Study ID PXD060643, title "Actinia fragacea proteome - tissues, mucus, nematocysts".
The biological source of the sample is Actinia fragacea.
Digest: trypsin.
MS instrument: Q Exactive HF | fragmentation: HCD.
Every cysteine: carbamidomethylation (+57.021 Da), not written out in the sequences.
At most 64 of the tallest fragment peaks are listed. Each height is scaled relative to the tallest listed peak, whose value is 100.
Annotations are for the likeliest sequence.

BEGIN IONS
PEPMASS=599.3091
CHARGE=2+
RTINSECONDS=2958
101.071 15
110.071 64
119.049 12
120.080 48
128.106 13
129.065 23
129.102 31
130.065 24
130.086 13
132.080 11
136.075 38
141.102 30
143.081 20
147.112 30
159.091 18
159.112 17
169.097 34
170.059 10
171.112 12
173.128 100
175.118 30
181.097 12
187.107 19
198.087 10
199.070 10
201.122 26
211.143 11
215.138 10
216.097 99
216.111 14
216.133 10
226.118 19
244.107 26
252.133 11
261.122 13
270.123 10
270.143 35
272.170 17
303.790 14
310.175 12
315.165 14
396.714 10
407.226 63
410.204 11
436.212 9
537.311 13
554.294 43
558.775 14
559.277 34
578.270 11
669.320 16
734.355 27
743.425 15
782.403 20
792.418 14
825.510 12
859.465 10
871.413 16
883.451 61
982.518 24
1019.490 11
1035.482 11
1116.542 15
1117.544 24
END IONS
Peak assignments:
- y1, 147.112
- y2, 310.175
- y3, 407.226
- y4, 554.294
- y5, 669.320
- y6, 782.403
- y7, 883.451
- y8, 982.518
- b2, 216.097
- b3, 315.165
- y1-H2O, 129.102
- y1-NH3, 130.086
- b2-H2O, 198.087
- b2-NH3, 199.070
- b8-NH3, 871.413
- Imm-F, 120.080
- Imm-Y, 136.075
What it could be:
1. TNVTLDFPYK - 0.99
Modifications: none
Intensity explained: 37%
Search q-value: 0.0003
Protein match: Chloride intracellular channel exc-4-like (LOC116305270, A0A6P8IYY3)
Location: 55-64
Measured neutral mass: 1196.604 Da
Residues the ladder does not order: T1-N2